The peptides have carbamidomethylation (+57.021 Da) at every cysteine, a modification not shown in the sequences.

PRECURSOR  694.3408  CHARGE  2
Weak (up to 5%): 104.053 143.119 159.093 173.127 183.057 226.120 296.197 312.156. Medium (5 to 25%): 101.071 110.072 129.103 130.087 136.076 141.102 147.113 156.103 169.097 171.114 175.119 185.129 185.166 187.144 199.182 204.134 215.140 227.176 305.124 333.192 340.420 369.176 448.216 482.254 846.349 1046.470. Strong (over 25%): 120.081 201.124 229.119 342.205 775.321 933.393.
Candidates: {"DLLLSAPDDDASR": "very strong"}
Modified residues: none
Monoisotopic mass: 1386.6627 Da
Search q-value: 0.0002
Species: Sordaria macrospora
Annotation: y1 (175.12), y3 (333.19), y4 (448.22), y7 (775.32), y8 (846.35), y9 (933.39), y10 (1046.47), b2 (229.12), b3 (342.21), a2 (201.12), internal-AP-CO (141.10), internal-AP (169.10), internal-LL-CO (199.18), internal-LL (227.18)

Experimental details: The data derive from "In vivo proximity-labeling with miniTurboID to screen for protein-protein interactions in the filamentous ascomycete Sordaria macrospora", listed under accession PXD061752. The analysed material came from Sordaria macrospora. Experimental condition: material: mycelium, biotin affinity-enriched proteins; medium: Biomalt maize medium. Digestion: trypsin. Mass spectrometer used: Q Exactive HF. The peak lists were processed by MaxQuant, which moves fragments of known charge to their 1+ m/z.